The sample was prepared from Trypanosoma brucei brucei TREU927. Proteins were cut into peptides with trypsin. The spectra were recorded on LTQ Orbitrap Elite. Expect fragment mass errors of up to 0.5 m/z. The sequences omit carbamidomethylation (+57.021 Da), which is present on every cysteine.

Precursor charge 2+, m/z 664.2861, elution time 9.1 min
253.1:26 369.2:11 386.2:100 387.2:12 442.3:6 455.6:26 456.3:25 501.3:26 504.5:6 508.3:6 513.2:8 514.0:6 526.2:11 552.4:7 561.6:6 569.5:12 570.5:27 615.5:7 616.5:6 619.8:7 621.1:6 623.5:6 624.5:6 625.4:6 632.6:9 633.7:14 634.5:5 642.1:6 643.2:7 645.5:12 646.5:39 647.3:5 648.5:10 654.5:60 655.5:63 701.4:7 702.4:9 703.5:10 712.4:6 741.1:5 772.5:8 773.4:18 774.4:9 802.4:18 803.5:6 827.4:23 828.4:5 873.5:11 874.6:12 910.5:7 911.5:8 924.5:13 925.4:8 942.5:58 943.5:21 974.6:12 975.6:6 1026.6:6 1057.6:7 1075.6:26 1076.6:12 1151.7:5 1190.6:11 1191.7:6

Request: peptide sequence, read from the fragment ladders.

Since the precursor at m/z 664.2861 has charge 2+, its neutral mass is 1326.558 Da.

We read the y series from the C-terminus, starting from water plus a proton (19.018):
y? 386.2: +367.2 = residues left unassigned
y? 501.3: +115.1 = D
y? 802.4: +301.1 = maybe D + W; order not shown
y? 873.5: +71.1 = A
y? 974.6: +101.1 = T
y? 1075.6: +101.0 = T
y? 1190.6: +115.0 = D
Taking the last y ion from MH+ leaves 137.0 = H

b series from the N-terminal end, starting value H+ (1.007):
b2 253.1: +252.1 = maybe D + H; order not shown
b? 526.2: +273.1 = maybe C(+57.02) + L/I, or S + W; order not shown
b? 712.4: +186.2 = W
b? 827.4: +115.0 = D
b? 942.5: +115.1 = D
From the end of the b ladder to the whole peptide (MH+, less water): 367.1 = residues left unassigned

Sequence with mass gaps: HDTTAWDD(367.2 Da).

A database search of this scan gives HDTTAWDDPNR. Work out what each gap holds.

PNR weighs 367.197, for the gap of 367.2.
Its calculated mass is 1326.559 Da, and the precursor gives 1326.558.

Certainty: 0.99
Peak labels:
* 253.1 = b2+
* 369.2 = y3-NH3+
* 386.2 = y3+
* 387.2 = y3+ iso1
* 501.3 = y4+
* 508.3 = b5-H2O+
* 526.2 = b5+
* 655.5 = p-H2O++
* 712.4 = b6+
* 802.4 = y6+
* 803.5 = y6+ iso1
* 827.4 = b7+
* 828.4 = b7+ iso1
* 873.5 = y7+
* 924.5 = b8-H2O+
* 925.4 = b8-H2O+ iso1
* 942.5 = b8+
* 943.5 = b8+ iso1
* 974.6 = y8+
* 975.6 = y8+ iso1
* 1057.6 = y9-H2O+
* 1075.6 = y9+
* 1076.6 = y9+ iso1
* 1190.6 = y10+
* 1191.7 = y10+ iso1